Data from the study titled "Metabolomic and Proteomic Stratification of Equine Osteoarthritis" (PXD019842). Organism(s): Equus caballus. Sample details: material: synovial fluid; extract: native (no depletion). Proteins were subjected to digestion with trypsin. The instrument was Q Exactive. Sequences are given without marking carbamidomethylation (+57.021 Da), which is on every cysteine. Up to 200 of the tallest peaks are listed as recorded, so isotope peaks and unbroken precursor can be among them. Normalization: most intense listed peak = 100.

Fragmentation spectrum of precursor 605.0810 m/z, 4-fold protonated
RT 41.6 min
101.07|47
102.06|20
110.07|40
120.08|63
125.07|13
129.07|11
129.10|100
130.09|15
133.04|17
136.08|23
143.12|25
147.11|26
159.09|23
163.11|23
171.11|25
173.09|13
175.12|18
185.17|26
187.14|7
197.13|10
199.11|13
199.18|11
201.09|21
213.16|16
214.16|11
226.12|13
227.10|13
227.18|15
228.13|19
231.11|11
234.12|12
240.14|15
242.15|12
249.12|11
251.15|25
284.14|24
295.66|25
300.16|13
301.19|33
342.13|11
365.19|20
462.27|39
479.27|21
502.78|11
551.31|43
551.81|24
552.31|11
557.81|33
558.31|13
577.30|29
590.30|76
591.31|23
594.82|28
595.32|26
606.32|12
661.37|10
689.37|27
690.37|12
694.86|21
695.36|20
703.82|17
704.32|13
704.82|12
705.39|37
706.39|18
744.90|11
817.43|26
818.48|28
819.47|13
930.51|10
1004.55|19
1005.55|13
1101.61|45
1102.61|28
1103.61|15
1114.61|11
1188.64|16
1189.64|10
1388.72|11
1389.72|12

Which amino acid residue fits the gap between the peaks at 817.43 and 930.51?
The gap comes to 113.08. The residue that fits is leucine or isoleucine (L/I), residue mass 113.08.

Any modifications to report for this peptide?
Negative.

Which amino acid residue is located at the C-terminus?
Arginine, written R.

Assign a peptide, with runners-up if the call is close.
LHGGPQVQLVAESPWLKDSLSR (confidence 0.99)

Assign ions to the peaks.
[(175.12, "y1"), (462.27, "y4"), (577.30, "y5"), (705.39, "y6"), (818.48, "y7"), (1004.55, "y8"), (502.78, "y8^2+"), (1101.61, "y9"), (551.31, "y9^2+"), (1188.64, "y10"), (594.82, "y10^2+"), (1388.72, "y12"), (694.86, "y12^2+"), (251.15, "b2"), (365.19, "b4"), (590.30, "b6"), (295.66, "b6^2+"), (689.37, "b7"), (817.43, "b8"), (930.51, "b9"), (143.12, "int(VA-28)"), (171.11, "int(VA)"), (173.09, "int(AE-28)"), (185.17, "int(LV-28)"), (201.09, "int(AE)"), (213.16, "int(LV)"), (214.16, "int(QL-28)"), (226.12, "int(PQ)"), (228.13, "int(QV)"), (242.15, "int(QL)"), (284.14, "int(PW)"), (300.16, "int(VAE)"), (101.07, "immonium Q"), (102.06, "immonium E"), (110.07, "immonium H"), (159.09, "immonium W"), (551.81, "y9^2+ isotope"), (552.31, "y9^2+ 2nd isotope"), (591.31, "b6 isotope"), (595.32, "y10^2+ isotope"), (690.37, "b7 isotope"), (695.36, "y12^2+ isotope"), (706.39, "y6 isotope"), (1005.55, "y8 isotope"), (1102.61, "y9 isotope"), (1103.61, "y9 2nd isotope"), (1189.64, "y10 isotope"), (1389.72, "y12 isotope")]

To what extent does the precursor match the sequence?
With a calculated m/z of 605.0788, the error comes to +3.6 ppm.

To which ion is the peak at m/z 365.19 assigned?
m/z 365.19 is labelled b4, which refers to the first 4 residues (LHGG), charge 1+.

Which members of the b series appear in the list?
b2, b4, b6, b7, b8 and b9.

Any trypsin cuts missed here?
1, located after K17.